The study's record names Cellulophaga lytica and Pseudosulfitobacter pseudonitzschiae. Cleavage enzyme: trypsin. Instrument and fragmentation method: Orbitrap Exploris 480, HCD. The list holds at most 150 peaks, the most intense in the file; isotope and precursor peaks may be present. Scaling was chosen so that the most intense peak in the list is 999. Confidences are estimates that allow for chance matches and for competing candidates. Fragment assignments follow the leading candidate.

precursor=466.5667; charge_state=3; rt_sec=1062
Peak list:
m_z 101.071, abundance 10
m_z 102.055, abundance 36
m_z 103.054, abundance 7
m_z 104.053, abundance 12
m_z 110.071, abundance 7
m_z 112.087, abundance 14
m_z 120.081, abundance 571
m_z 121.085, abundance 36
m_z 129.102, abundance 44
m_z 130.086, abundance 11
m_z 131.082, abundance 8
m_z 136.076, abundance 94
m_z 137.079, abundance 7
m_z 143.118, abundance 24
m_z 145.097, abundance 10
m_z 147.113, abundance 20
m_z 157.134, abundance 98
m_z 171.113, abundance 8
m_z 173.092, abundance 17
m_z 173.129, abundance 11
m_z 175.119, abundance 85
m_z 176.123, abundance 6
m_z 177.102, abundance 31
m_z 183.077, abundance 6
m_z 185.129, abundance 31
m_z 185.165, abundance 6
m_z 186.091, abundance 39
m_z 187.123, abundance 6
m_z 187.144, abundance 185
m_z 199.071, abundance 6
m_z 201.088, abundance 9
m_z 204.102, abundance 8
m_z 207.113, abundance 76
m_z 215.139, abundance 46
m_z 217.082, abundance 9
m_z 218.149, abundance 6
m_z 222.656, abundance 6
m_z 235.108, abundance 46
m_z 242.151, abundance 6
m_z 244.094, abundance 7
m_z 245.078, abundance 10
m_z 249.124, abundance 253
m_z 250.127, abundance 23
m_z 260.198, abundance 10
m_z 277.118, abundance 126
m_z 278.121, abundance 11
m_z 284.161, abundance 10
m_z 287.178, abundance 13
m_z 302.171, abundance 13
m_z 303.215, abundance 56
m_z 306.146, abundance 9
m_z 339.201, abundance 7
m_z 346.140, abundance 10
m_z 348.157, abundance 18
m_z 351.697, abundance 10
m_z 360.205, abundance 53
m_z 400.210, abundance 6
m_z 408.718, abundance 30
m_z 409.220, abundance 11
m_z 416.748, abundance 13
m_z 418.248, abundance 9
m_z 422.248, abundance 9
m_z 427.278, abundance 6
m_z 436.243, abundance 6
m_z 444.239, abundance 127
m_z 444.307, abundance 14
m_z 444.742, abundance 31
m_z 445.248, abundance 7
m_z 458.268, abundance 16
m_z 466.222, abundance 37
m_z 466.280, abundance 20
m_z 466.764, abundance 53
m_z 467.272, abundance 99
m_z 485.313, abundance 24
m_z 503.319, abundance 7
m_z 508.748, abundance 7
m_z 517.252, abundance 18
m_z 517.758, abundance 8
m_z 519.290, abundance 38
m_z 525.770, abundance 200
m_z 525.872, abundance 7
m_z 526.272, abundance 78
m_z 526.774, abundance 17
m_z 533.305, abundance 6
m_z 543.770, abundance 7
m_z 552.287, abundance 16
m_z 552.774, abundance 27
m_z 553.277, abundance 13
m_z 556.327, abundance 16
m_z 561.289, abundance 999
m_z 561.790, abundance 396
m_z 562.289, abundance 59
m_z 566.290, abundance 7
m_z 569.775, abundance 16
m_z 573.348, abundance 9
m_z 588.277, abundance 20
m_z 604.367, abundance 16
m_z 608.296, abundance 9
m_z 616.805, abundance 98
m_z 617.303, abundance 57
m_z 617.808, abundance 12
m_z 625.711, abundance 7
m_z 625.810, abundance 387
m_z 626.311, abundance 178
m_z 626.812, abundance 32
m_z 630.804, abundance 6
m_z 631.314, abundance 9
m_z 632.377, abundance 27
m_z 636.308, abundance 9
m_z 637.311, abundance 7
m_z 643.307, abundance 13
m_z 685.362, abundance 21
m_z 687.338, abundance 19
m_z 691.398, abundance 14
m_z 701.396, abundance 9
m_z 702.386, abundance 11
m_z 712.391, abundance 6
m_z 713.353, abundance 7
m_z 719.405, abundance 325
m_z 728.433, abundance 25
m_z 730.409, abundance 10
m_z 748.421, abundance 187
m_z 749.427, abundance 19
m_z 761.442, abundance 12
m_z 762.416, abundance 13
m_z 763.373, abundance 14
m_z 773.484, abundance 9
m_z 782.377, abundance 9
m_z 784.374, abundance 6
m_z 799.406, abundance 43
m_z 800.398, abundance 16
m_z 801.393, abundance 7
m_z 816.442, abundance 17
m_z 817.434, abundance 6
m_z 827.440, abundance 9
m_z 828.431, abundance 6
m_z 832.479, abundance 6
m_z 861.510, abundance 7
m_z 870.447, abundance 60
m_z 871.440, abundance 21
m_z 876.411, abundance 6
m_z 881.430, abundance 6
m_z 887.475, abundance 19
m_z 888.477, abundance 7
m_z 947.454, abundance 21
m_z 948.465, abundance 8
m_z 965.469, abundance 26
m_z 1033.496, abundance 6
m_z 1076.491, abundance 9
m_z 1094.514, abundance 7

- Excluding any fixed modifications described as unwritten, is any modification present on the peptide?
  No, none.

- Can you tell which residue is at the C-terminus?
  R = arginine.

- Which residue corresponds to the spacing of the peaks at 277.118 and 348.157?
  Delta = 71.039; match: alanine (A) (residue mass 71.037).

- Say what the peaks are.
  imm. E at 102.055; imm. R-17 at 112.087; imm. F at 120.081; imm. F+i at 121.085; imm. Y at 136.076; imm. Y+i at 137.079; EA-28 internal at 173.092; y(1) at 175.119; y(1)+i at 176.123; EA-18 internal at 183.077; EA internal at 201.088; AY-28 internal at 207.113; y(3)^2 at 222.656; AY internal at 235.108; NE internal at 244.094; a(2) at 249.124; a(2)+i at 250.127; b(2) at 277.118; b(2)+i at 278.121; y(4)^2 at 287.178; AYA internal at 306.146; b(3) at 348.157; y(5)^2 at 351.697; y(6)-17^2 at 400.210; y(6)^2 at 408.718; y(6)^2+i at 409.220; y(3)-17 at 427.278; y(7)^2 at 444.239; y(3) at 444.307; y(7)^2+i at 444.742; y(8)-17^2 at 517.252; y(8)-17^2+i at 517.758; y(8)^2 at 525.770; y(8)^2+i at 526.272; y(8)^2+2i at 526.774; y(9)-18^2 at 552.287; y(9)-17^2 at 552.774; y(9)-17^2+i at 553.277; y(4)-17 at 556.327; y(9)^2 at 561.289; y(9)^2+i at 561.790; y(9)^2+2i at 562.289; y(4) at 573.348; y(10)-18^2 at 616.805; y(10)-18^2+i at 617.303; y(10)-18^2+2i at 617.808; y(10)^2 at 625.810; y(10)^2+i at 626.311; y(10)^2+2i at 626.812; y(5)-17 at 685.362; y(5) at 702.386; y(6)-17 at 799.406; y(6) at 816.442; y(7)-17 at 870.447; y(7) at 887.475; y(7)+i at 888.477; y(8)-17 at 1033.496

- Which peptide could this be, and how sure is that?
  {"FEAYANEEIRR": 0.99}
Likely interfering peptide: ALGSTSGVLK, charge 2, m/z 466.78; its peaks: y(1) at 147.113; b(2) at 185.129; b(3) at 242.151; y(2) at 260.198; y(5) at 503.319; y(6) at 604.367; y(7) at 691.398; y(8) at 748.421; y(9) at 861.510